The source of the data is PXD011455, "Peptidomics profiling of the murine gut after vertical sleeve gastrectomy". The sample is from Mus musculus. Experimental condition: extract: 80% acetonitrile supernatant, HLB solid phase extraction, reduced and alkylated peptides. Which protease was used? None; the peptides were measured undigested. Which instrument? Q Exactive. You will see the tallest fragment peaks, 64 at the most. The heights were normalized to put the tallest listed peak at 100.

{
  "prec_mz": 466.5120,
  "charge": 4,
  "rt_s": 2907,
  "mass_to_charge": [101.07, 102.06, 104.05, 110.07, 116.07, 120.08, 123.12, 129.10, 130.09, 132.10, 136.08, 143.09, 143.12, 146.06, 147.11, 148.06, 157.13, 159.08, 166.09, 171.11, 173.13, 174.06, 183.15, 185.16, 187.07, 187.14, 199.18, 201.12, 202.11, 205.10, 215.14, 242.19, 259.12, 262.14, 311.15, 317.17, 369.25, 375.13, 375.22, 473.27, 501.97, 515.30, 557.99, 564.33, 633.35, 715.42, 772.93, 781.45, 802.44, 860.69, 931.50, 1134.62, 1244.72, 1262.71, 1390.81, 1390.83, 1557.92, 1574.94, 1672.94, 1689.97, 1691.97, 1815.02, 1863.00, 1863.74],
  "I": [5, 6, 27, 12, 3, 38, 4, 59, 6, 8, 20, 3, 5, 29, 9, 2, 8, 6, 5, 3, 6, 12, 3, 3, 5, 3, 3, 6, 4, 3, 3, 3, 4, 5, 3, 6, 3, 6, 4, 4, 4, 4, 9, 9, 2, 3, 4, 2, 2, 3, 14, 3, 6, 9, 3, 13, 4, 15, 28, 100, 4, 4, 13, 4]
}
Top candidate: (ac)-MDAIKKKMQMLKLDK
Assignment confidence: 99%
Alternatives: -
Mods: acetylation on the N-terminus
Calculated mass: 1862.0192 Da
Precursor mass error: -0.1 ppm
Bond coverage: 9 of 14
Neutral mass: 1862.019 Da
Stretches of unproven order: K7-K12
Explained peaks: y14 at 1689.97, y1-H2O at 129.10, a1 at 146.06, y14-NH3 at 1672.94, imm(M) at 104.05, y13 at 1574.94, y11 at 1390.83, b1 at 174.06, y10 at 1262.71, y1 at 147.11, internal-DA-CO at 159.08, y10-H2O at 1244.72, y1-NH3 at 130.09, y2 at 262.14, internal-DA at 187.07, imm(Q) at 101.07, y13-NH3 at 1557.92, y3 at 375.22, y12+++ at 501.97, internal-IK at 242.19, y9 at 1134.62